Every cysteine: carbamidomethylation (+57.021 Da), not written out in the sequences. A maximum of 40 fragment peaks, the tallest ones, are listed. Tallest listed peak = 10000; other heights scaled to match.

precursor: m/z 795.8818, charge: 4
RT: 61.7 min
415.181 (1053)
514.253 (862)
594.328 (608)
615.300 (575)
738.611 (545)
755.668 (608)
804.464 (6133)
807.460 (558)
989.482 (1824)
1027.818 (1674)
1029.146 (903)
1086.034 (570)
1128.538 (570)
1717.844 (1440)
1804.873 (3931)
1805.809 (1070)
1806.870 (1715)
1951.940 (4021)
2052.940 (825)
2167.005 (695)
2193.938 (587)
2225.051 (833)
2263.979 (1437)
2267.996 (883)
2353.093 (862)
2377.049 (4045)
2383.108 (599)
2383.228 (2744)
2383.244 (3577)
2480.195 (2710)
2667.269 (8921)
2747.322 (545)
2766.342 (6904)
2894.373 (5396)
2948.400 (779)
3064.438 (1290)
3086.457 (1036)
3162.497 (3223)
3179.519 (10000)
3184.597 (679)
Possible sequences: {"VDAEVWKQGDTFSCM[Oxidation]VGHEALPLAFTQK": "highly likely"}
Chemical formula: C141H214N36O44S2
Precursor mass error: -2.4 ppm
Precursor neutral mass: 3179.498 Da
Residues the ladder does not order: A3-E4, W6-K7, G9-D10, C14-A20, P22-L23, A24-K28
Matched peaks: 2667.269 y(23); 2766.342 y(24); 804.464 y(7); 2377.049 b(21); 1951.940 y(17); 1804.873 y(16); 989.482 y(26)+++; 1027.818 y(27)+++; 1717.844 y(15); 2263.979 b(20); 3064.438 y(27)-NH3; 1805.809 b(16)-CH4SO; 415.181 b(4); 514.253 b(5); 2353.093 y(21); 2225.051 y(20); 2948.400 y(26)-H2O; 594.328 y(5); 615.300 b(11)++; 1128.538 b(10)

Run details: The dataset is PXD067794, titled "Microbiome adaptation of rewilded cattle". The origin of the sample is Bos taurus. Sample conditions: material: feces; setting: rewilded free-ranging herd, forest and coastal foraging; extract: microbial cell protein, in-gel tryptic digest. The peptides result from digestion with trypsin. The mass spectrometer was timsTOF Pro.